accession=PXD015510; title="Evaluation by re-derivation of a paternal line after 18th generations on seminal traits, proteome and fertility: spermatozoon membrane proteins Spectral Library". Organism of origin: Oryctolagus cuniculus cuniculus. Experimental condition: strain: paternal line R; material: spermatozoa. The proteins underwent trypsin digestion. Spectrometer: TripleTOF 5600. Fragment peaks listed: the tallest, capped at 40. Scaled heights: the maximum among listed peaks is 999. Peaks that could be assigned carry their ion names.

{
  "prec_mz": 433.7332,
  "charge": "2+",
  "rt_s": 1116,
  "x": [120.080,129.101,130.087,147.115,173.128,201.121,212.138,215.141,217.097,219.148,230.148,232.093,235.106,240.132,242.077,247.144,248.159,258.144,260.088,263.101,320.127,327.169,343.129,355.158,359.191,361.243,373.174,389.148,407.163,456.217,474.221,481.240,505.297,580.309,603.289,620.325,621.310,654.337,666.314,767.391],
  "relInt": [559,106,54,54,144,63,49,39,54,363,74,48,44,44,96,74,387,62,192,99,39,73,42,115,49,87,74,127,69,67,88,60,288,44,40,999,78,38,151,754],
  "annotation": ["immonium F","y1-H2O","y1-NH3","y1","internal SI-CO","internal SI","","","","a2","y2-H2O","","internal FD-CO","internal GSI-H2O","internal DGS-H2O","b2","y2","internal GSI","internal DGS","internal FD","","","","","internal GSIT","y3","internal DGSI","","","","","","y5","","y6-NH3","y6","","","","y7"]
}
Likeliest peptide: VFDGSITK - confident
Modifications: none
Calculated mass: 865.4545 Da
Precursor error: -3.1 ppm
Intensity explained: 80%
Bond coverage: 6 of 7
Protein: Angiotensin-converting enzyme (ACE, P12822)
Species: Oryctolagus cuniculus
Observed mass: 865.452 Da
Order not fixed by the main ion series: G4-S5